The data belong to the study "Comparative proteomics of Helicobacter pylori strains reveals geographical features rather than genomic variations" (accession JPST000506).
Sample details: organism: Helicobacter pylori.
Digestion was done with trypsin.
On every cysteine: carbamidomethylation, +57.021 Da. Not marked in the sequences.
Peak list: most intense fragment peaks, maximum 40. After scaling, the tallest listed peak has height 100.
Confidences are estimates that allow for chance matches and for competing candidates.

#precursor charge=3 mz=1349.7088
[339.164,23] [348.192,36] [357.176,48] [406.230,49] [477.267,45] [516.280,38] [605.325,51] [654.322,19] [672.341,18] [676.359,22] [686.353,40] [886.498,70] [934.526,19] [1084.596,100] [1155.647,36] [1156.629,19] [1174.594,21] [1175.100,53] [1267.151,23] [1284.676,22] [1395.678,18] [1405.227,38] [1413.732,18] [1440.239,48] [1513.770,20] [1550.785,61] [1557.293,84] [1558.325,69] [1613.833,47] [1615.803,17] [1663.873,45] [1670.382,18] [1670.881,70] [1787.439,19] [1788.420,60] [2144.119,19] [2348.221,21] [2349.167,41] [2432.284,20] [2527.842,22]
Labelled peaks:
* 1084.596 = y11
* 1557.293 = y29++
* 886.498 = y9
* 1550.785 = y15
* 1175.100 = y22++ isotope
* 605.325 = y6
* 406.230 = y4
* 1440.239 = y27++
* 357.176 = b4-H2O
* 1613.833 = y30++
* 1663.873 = y16
* 477.267 = y5
* 1155.647 = y12
* 348.192 = int SFL
* 1284.676 = y13
* 676.359 = y7
* 2348.221 = y22
* 1174.594 = y22++
* 1513.770 = y28++
* 2144.119 = y20
* 1787.439 = y33++
* 934.526 = b9
* 1413.732 = y14
* 1670.382 = y31++
Peptide: VSTSVSFLISFALYAIGFGYFLLHEEAPTPLAQAGTTK
How sure: very strong
Next best: none
Mods: none | Calculated mass: 4046.1081 Da | Bond coverage: 19 of 37 | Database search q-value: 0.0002 | Source protein: Energy transducer TonB (F7218_03460, A0A7K1NZZ1) | Residues: 13-50 | Species: Helicobacter pylori | Measured neutral mass: 4046.105 Da | Order taken from the database: V1-V5, S6-F7, A12-I16, G17-F18, G19-L22, P28-T29, P30-L31, G35-K38